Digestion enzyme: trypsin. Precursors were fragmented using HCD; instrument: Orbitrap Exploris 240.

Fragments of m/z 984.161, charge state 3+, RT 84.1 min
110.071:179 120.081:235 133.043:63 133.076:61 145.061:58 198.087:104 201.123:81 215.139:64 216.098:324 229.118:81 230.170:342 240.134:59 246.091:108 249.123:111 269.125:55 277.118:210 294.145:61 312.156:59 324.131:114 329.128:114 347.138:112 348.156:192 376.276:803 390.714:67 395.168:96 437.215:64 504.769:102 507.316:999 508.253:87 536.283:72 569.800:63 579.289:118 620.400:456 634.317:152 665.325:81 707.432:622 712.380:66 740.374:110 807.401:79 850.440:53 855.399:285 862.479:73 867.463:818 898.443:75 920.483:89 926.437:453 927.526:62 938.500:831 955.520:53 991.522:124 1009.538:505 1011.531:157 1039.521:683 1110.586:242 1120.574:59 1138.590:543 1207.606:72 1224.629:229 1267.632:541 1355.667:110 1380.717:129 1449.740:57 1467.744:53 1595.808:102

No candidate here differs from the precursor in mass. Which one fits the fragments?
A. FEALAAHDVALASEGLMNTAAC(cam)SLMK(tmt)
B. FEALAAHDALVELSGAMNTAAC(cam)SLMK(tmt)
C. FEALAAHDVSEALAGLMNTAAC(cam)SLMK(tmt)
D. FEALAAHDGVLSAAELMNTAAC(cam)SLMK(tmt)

FEALAAHDALVELSGAMNTAAC(cam)SLMK(tmt), candidate B. A count of matched b and y ions gives 17 for A, 23 for B, 15 for C and 15 for D.

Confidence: 99%
Assigned peaks:
immonium H 110.071
immonium F 120.081
immonium C(cam) 133.043
int(SG) 145.061
int(NT-H2O) 198.087
int(LS) 201.123
int(NT) 216.098
int(VE) 229.118
cleaved tag 230.170
int(MN) 246.091
a2 249.123
b2 277.118
int(AHD) 324.131
int(MNT-H2O) 329.128
int(MNT) 347.138
b3 348.156
y1 376.276
int(AAHD) 395.168
int(HDAL) 437.215
y2 507.316
b11²⁺ 569.800
y3 620.400
b12²⁺ 634.317
y4 707.432
a7 712.380
b7 740.374
y5-NH3 850.440
b8 855.399
y5 867.463
a9 898.443
y6-H2O 920.483
b9 926.437
y6 938.500
y7-H2O 991.522
y7 1009.538
a10 1011.531
b10 1039.521
y8 1110.586
b11-H2O 1120.574
b11 1138.590
y9-NH3 1207.606
y9 1224.629
b12 1267.632
y10 1355.667
b13 1380.717
b14-H2O 1449.740
b14 1467.744
b16 1595.808